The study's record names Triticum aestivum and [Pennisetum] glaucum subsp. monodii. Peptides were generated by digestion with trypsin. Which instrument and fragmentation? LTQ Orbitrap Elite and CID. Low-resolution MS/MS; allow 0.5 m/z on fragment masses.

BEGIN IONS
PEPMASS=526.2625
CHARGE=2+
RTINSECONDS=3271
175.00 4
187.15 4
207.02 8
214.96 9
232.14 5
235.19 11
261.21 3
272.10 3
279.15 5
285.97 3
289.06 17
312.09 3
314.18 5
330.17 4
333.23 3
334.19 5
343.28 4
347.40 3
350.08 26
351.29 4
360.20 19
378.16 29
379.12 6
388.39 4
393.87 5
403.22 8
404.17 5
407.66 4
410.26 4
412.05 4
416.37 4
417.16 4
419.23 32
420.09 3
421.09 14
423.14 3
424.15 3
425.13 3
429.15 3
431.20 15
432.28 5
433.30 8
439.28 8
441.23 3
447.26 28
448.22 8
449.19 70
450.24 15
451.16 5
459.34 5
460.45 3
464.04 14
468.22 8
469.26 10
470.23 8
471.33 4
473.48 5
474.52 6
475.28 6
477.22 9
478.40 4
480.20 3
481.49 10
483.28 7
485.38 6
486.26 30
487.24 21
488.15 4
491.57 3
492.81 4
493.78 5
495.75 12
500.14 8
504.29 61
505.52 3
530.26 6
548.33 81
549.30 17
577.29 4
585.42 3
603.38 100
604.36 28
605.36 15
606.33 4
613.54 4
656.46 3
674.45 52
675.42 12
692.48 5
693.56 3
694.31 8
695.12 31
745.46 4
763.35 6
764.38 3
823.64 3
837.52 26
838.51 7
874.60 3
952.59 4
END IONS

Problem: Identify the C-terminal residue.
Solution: That is arginine (R).

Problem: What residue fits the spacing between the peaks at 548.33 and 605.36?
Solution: Delta = 57.03; match: glycine (G) (residue mass 57.02).

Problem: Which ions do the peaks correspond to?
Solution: y2 +GR (232.14); y3 +G (289.06); y5 +SA (447.26); y6 +G (504.29); y7 +V (603.38); y8 +A (674.45); y9 +Y (837.52); y9²⁺ (419.23); y10²⁺ +D (477.22); b3 +VDY (378.16); b4 +A (449.19); b5 +V (548.33); b6 +G (605.36); b8 +SA (763.35); y7-H2O (585.42); y8-H2O (656.46); b4-H2O (431.20); b5-H2O (530.26); b8-H2O (745.46); a2 (187.15); a3 (350.08); y4 or b3-H2O (360.20); b3+i (379.12); b4-H2O+i (432.28); y5+i (448.22); b4+i (450.24); b5+i (549.30); y7+i (604.36); b6+i (606.33); y8+i (675.42); b8+i (764.38); y9+i (838.51)

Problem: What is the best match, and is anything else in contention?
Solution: VDYAVGSAGGR, 0.99